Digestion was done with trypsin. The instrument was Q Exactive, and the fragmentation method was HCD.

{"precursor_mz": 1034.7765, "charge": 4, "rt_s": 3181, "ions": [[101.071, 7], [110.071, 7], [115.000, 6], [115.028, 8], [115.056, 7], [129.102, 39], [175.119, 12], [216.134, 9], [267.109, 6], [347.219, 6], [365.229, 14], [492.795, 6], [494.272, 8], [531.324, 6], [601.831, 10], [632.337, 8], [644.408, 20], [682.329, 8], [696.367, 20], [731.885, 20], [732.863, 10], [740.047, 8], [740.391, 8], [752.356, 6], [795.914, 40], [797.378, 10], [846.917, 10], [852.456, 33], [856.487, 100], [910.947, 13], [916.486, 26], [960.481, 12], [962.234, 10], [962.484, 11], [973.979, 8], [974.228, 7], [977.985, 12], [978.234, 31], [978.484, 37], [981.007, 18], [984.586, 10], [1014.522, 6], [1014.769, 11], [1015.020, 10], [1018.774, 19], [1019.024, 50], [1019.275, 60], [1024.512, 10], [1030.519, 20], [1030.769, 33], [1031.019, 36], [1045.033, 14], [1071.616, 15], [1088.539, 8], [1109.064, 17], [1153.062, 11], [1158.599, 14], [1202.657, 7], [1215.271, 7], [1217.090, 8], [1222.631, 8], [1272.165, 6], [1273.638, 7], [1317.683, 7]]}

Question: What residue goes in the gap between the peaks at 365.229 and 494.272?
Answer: Subtraction gives 129.043, which matches the residue mass of glutamate (E) (129.043).

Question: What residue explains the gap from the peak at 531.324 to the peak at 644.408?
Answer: The interval measures 113.084 and matches leucine or isoleucine (L/I), residue mass 113.084.

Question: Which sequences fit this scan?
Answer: KVHEEEIRELQAQLQEQQVQVEM[+15.9949]DMSKPDLTAALR
Reliability: firm, 99%

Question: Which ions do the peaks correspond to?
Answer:
| m/z | ion |
|---|---|
| 175.119 | y1 |
| 531.324 | y5 |
| 644.408 | y6 |
| 856.487 | y8 |
| 984.586 | y9 |
| 492.795 | y9++ |
| 1071.616 | y10 |
| 1202.657 | y11 |
| 601.831 | y11++ |
| 1317.683 | y12 |
| 732.863 | y13++ |
| 797.378 | y14++ |
| 846.917 | y15++ |
| 910.947 | y16++ |
| 960.481 | y17++ |
| 1024.512 | y18++ |
| 1088.539 | y19++ |
| 1153.062 | y20++ |
| 1217.090 | y21++ |
| 1273.638 | y22++ |
| 977.985 | y33++++ |
| 365.229 | b3 |
| 494.272 | b4 |
| 752.356 | b6 |
| 632.337 | b10++ |
| 696.367 | b11++ |
| 731.885 | b12++ |
| 795.914 | b13++ |
| 852.456 | b14++ |
| 916.486 | b15++ |
| 981.007 | b16++ |
| 1045.033 | b17++ |
| 1109.064 | b18++ |
| 1158.599 | b19++ |
| 1222.631 | b20++ |
| 1272.165 | b21++ |
| 347.219 | b3-H2O |
| 1018.774 | prec-CH4SO++++ |
| 1030.519 | prec-NH3++++ |
| 216.134 | int(SK) |
| 267.109 | int(HE) |
| 101.071 | imm. Q |
| 110.071 | imm. H |
| 978.234 | y33++++ isotope |
| 978.484 | y33++++ 2nd isotope |
| 1019.024 | prec-CH4SO++++ isotope |
| 1019.275 | prec-CH4SO++++ 2nd isotope |
| 1030.769 | prec-NH3++++ isotope |
| 1031.019 | prec-NH3++++ 2nd isotope |